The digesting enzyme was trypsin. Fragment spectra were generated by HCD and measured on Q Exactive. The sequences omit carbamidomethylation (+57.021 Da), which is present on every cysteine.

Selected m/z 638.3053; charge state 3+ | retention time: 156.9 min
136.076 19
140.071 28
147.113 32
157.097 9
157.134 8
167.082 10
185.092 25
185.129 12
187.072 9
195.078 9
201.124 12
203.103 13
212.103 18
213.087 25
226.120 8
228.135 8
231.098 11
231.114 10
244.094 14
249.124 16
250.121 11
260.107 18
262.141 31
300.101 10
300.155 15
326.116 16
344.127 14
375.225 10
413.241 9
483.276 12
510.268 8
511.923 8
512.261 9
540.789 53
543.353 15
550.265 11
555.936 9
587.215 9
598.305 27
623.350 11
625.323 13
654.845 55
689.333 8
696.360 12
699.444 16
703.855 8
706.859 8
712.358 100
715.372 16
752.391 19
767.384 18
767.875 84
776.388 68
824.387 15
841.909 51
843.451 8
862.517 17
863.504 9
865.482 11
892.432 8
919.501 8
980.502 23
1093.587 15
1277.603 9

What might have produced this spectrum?
ETMQDLN[Deamidated]DRLASYLDK
Conf.: firm

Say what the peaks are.
ion	m/z
imm. Y	136.08
y1	147.11
int(LA-CO)	157.13
int(LA)	185.13
a2	203.10
b2-H2O	213.09
b2	231.10
int(QD)	244.09
int(MQ)	260.11
y2	262.14
b3-H2O	344.13
y3	375.23
y8 2+	483.28
y9 2+	540.79
b5-H2O	587.22
y10 2+	598.31
y5	625.32
y11 2+	654.85
y6	696.36
y12 2+	712.36
y13-H2O 2+	767.38
y13-NH3 2+	767.88
y13 2+	776.39
y14 2+	841.91
y15 2+	892.43

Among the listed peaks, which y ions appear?
y1, y2, y3, y5, y6, y8, y9, y10, y11, y12, y13, y14 and y15.

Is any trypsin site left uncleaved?
Uncut after R9; total 1.

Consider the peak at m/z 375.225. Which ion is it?
It is y3 at m/z 375.225: the last 3 residues (LDK), charge 1+.